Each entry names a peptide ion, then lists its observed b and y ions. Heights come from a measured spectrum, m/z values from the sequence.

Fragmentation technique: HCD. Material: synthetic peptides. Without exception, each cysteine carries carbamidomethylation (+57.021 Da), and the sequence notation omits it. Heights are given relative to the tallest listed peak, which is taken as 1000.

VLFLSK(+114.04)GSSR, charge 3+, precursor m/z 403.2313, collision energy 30
175.12 <70> [y1], 213.16 <270> [b2], 324.67 <80> [y5²⁺], 349.18 <80> [y3]
360.23 <70> [b3], 368.19 <190> [y6²⁺], 406.20 <680> [y4], 424.73 <140> [y7²⁺]
498.27 <100> [y8²⁺], 554.81 <10> [y9²⁺], 648.34 <210> [y5], 735.37 <1000> [y6]
848.46 <290> [y7], 995.53 <30> [y8]

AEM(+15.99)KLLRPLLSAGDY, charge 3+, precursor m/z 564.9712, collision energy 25
182.08 <620> [y1], 297.11 <130> [y2], 348.12 <10> [b3], 354.13 <30> [y3]
425.17 <10> [y4], 429.75 <20> [b7²⁺], 512.20 <10> [y5], 534.82 <20> [b9²⁺]
591.36 <100> [b10²⁺], 634.87 <100> [b11²⁺], 670.39 <130> [b12²⁺], 698.90 <190> [b13²⁺]
756.42 <1000> [b14²⁺]

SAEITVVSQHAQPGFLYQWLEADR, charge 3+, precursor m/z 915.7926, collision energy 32
159.08 <770> [b2], 175.12 <520> [y1], 288.12 <1000> [b3], 361.18 <210> [y3]
401.20 <140> [b4], 490.23 <230> [y4], 502.25 <90> [b5], 601.32 <90> [b6]
603.31 <320> [y5], 747.87 <90> [y12²⁺], 789.39 <580> [y6], 917.45 <340> [y7]
1073.03 <100> [y18²⁺], 1080.51 <490> [y8], 1123.57 <210> [b11], 1173.09 <110> [y20²⁺]
1193.59 <320> [y9], 1251.63 <140> [b12], 1397.68 <70> [y11], 1494.74 <940> [y12]
1622.80 <140> [y13], 1693.83 <160> [y14], 1830.89 <60> [y15]

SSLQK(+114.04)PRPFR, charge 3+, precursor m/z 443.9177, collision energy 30
175.07 <120> [b2], 175.12 <60> [y1], 336.70 <190> [y5²⁺], 416.21 <10> [b4]
419.24 <50> [y3], 456.26 <10> [b7²⁺], 457.77 <300> [y6²⁺], 504.78 <40> [b8²⁺]
521.80 <950> [y7²⁺], 578.34 <1000> [y8²⁺], 621.86 <360> [y9²⁺], 672.39 <10> [y5]

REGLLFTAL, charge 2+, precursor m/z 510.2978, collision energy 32
132.10 <440> [y1], 203.14 <410> [y2], 285.17 <20> [b5²⁺], 304.19 <50> [y3]
343.17 <20> [b3], 358.71 <20> [b6²⁺], 409.23 <90> [b7²⁺], 456.26 <290> [b4]
569.34 <1000> [b5], 716.41 <640> [b6], 817.46 <650> [b7], 888.49 <450> [b8]

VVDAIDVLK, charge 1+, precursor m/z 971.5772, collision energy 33
147.11 <110> [y1], 199.14 <170> [b2], 260.20 <230> [y2], 314.17 <570> [b3]
359.27 <270> [y3], 385.21 <870> [b4], 474.29 <460> [y4], 498.29 <340> [b5]
587.38 <170> [y5], 613.32 <1000> [b6], 658.41 <210> [y6], 712.39 <320> [b7]
773.44 <130> [y7]

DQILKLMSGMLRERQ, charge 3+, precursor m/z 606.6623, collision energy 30
147.08 <31> [y1], 244.09 <891> [b2], 303.18 <31> [y2], 357.18 <328> [b3]
445.24 <16> [y7²⁺], 470.26 <31> [b4], 488.75 <47> [y8²⁺], 554.27 <203> [y9²⁺]
610.82 <609> [y10²⁺], 674.86 <812> [y11²⁺], 711.44 <31> [b6], 731.41 <1000> [y12²⁺]
787.95 <531> [y13²⁺]

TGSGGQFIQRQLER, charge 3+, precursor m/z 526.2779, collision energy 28
159.08 <360> [b2], 175.12 <50> [y1], 246.11 <60> [b3], 351.21 <30> [y5²⁺]
415.24 <50> [y6²⁺], 471.78 <70> [y7²⁺], 545.30 <190> [y4], 609.34 <160> [y9²⁺]
637.85 <220> [y10²⁺], 666.36 <580> [y11²⁺], 701.86 <30> [b13²⁺], 709.88 <1000> [y12²⁺]
738.39 <560> [y13²⁺]

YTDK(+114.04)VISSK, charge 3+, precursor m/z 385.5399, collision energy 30
147.11 <300> [y1], 217.63 <40> [y4²⁺], 234.14 <380> [y2], 265.12 <160> [b2]
311.65 <30> [b4²⁺], 321.18 <1000> [y3], 380.15 <40> [b3], 388.24 <20> [y6²⁺]
434.26 <670> [y4], 445.75 <20> [y7²⁺], 496.27 <20> [y8²⁺], 533.33 <270> [y5]
622.28 <70> [b4], 721.35 <50> [b5], 775.47 <30> [y6], 890.49 <20> [y7]

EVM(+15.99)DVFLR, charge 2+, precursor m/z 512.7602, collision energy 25
229.12 <160> [b2], 288.20 <10> [y2], 376.15 <50> [b3], 398.70 <700> [y6²⁺]
435.27 <1000> [y3], 448.24 <110> [y7²⁺], 491.18 <30> [b4], 534.34 <310> [y4]
590.25 <20> [b5], 649.37 <980> [y5], 796.40 <680> [y6]

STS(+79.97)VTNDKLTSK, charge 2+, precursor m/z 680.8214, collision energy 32
147.11 <180> [y1], 189.09 <210> [b2], 234.14 <370> [y2], 335.19 <300> [y3]
356.09 <70> [b3], 448.28 <130> [y4], 453.75 <140> [y8²⁺], 503.28 <160> [y9²⁺]
576.37 <230> [y5], 586.78 <80> [y10²⁺], 691.40 <120> [y6], 805.44 <270> [y7]
906.49 <1000> [y8], 1005.56 <690> [y9], 1172.56 <30> [y10]